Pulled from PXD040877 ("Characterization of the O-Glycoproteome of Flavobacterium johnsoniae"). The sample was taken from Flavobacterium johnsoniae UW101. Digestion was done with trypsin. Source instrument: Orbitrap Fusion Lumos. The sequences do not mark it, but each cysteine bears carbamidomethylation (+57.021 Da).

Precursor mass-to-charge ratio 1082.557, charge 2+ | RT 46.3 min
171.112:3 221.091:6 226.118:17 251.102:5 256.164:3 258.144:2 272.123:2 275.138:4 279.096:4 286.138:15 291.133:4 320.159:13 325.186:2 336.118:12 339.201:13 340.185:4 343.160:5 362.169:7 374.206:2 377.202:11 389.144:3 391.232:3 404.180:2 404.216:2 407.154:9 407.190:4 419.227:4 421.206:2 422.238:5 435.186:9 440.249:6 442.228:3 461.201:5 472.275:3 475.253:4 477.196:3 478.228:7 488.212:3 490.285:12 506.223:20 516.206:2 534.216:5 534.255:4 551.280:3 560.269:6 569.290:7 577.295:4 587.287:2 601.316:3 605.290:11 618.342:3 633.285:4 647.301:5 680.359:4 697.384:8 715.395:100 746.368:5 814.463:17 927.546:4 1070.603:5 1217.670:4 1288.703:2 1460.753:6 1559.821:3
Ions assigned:
  377.202 y3
  490.285 y4
  618.342 y5
  715.395 y6
  814.463 y7
  927.546 y8
  1070.603 y9
  1217.670 y10
  1288.703 y11
  1460.753 y13
  1559.821 y14
  171.112 b2
  286.138 b3
  506.223 b5
  605.290 b6
  472.275 y4-H2O
  601.316 y5-NH3
  697.384 y6-H2O
  488.212 b5-H2O
  258.144 a3
  478.228 a5
  577.295 a6
  221.091 internal YG
  226.118 internal PQ
  251.102 internal DY-CO
  256.164 internal GVV
  272.123 internal VGD
  279.096 internal DY
  291.133 internal FE[Methyl]
  320.159 internal YGV
  325.186 internal VPQ
  336.118 internal DYG
  339.201 internal PQL
  343.160 internal VGDA
  362.169 internal AFE[Methyl]
  404.216 internal FE[Methyl]I
  407.154 internal ADYG
  419.227 internal YGVV
  435.186 internal DYGV
  440.249 internal PQLT
  475.253 internal AFE[Methyl]I
  477.196 internal DAFE[Methyl]
  569.290 internal PQLTE
Assignment: VADYGVVGDAFE[Methyl]IVPQLTEK (90%)
Modified residues: methylation on E12 | Elemental formula: C99H154N22O32 | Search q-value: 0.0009 | Protein match: Electron transfer flavoprotein, alpha subunit (Fjoh_1473, A5FJW0) | Residues: 294-313 | Measured neutral mass: 2163.099 Da